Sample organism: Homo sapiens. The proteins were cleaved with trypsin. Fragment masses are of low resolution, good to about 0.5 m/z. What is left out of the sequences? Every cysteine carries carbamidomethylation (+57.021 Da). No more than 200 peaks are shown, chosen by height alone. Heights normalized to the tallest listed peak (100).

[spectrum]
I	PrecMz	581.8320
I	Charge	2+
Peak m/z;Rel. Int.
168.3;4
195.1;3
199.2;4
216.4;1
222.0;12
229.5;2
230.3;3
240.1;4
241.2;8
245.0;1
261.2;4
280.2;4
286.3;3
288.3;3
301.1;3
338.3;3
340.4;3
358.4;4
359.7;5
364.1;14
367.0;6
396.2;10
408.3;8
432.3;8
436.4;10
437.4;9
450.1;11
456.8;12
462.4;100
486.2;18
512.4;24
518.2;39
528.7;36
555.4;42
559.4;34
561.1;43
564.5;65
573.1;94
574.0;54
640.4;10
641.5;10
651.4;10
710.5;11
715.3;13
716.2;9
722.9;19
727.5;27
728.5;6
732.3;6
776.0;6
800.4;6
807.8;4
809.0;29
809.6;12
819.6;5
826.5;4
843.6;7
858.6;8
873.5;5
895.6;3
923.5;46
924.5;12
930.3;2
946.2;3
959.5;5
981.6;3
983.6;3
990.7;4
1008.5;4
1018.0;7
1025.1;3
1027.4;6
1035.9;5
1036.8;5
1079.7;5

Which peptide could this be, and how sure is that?
(pyro)-QKPVSKPGPNK - 99%

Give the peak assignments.
222.0 b2-H2O, 240.1 b2, 261.2 y2, 358.4 y3, 364.1 y7++, 408.3 a4, 436.4 b4, 462.4 y9++, 512.4 y5, 573.1 precursor-H2O++, 640.4 y6, 651.4 b6, 710.5 y7-NH3, 727.5 y7, 728.5 y7 isotope, 809.6 y8-NH3, 826.5 y8, 923.5 y9, 924.5 y9 isotope

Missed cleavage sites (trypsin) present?
None present.

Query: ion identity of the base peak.
What appears at m/z 462.4 is y9++, namely the last 9 residues (PVSKPGPNK), charge 2+.

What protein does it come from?
Leucine zipper protein 1 (LUZP1, Q86V48), residues 781 to 791.

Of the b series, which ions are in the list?
b2, b4 and b6.